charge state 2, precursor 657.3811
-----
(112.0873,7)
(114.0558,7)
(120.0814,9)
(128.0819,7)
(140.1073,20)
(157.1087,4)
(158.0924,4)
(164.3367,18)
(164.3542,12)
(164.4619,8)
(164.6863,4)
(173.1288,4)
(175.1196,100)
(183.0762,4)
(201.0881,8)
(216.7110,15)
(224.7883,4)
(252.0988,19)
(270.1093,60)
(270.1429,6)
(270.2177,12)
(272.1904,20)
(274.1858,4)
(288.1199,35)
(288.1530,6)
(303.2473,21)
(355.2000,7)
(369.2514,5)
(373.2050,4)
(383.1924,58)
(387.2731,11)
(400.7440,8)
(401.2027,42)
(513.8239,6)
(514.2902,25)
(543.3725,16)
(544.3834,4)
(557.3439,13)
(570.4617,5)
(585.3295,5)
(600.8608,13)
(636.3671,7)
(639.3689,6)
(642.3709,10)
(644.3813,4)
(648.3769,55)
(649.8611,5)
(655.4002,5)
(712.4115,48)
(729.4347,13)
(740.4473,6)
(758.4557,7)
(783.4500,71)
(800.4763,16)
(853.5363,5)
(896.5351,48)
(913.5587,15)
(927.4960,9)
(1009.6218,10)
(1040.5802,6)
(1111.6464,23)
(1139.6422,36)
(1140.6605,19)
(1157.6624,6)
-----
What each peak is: [(112.0873, "R-NH3 immonium"), (114.0558, "b1"), (157.1087, "y1-H2O"), (158.0924, "y1-NH3"), (175.1196, "y1"), (183.0762, "b2-H2O"), (201.0881, "b2"), (270.1093, "b3-H2O"), (274.1858, "y2"), (288.1199, "b3"), (383.1924, "b4-H2O"), (387.2731, "y3"), (400.7440, "y7(2+)"), (401.2027, "b4"), (513.8239, "y9(2+)"), (514.2902, "b5"), (543.3725, "y4"), (557.3439, "y10(2+)"), (585.3295, "b6"), (600.8608, "y11(2+)"), (648.3769, "p-H2O(2+)"), (655.4002, "y5-NH3"), (712.4115, "y6-NH3"), (729.4347, "y6"), (783.4500, "y7-NH3"), (800.4763, "y7"), (896.5351, "y8-NH3"), (913.5587, "y8"), (927.4960, "b9"), (1009.6218, "y9-NH3"), (1040.5802, "b10"), (1111.6464, "a11"), (1139.6422, "b11")]
Proposed peptide: (ac)-ASSLLAGERLVR - 0.99
Modifications: acetylation on the N-terminus | Molecular formula: C56H100N18O18 | Error: +1.0 ppm | Share of listed intensity explained: 73% | Cleavages seen: 10 of 11 | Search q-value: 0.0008 | Source protein: Vacuolar ATPase assembly protein VMA12 (VMA12, Q8N511) | Residues whose order the peaks leave open: G7-E8

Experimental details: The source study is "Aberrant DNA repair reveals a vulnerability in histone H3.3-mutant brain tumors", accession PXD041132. In terms of species, the sample is from Homo sapiens. Recorded for this sample: strain: U2OS; material: cells (histone gel bands from total extract). Protease: trypsin. Measured on Q Exactive HF (HCD).